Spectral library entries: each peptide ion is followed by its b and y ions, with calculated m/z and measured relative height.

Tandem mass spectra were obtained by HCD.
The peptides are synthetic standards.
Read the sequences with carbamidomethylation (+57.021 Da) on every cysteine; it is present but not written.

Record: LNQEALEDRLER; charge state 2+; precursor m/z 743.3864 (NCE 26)
175.119	0.790 y1
356.193	0.060 b3
417.246	0.080 y3
485.235	0.110 b4
501.272	0.500 y8^2+
573.347	1.000 y4
629.823	0.100 y10^2+
686.844	0.090 y11^2+
688.374	0.190 y5
913.426	0.490 b8
1069.527	0.070 b9
1311.654	0.550 b11

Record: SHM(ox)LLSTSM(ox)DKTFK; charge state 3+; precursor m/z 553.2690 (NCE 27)
147.113	0.273 y1
225.098	1.000 b2
372.134	0.182 b3
436.713	0.182 y7^2+
485.218	0.364 b4
487.237	0.182 y8^2+
530.753	0.273 y9^2+
587.295	0.182 y10^2+
598.302	0.273 b5
638.351	0.182 y5
643.837	0.273 y11^2+
682.813	0.091 b12^2+
717.354	0.909 y12^2+
785.386	0.182 y6
786.381	0.091 b7
872.418	0.364 y7
873.413	0.091 b8
973.466	0.091 y8
1060.498	0.182 y9

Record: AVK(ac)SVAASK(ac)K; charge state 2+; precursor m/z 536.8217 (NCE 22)
147.113	0.050 y1
171.113	0.160 b2
341.218	0.570 b3
404.250	0.130 y3
428.250	0.100 b4
451.769	1.000 y8^2+
475.287	0.180 y4
501.303	0.120 y9^2+
527.319	0.130 b5
546.325	0.440 y5
598.356	0.050 b6
645.393	0.210 y6
669.393	0.070 b7
732.425	0.820 y7
902.531	0.390 y8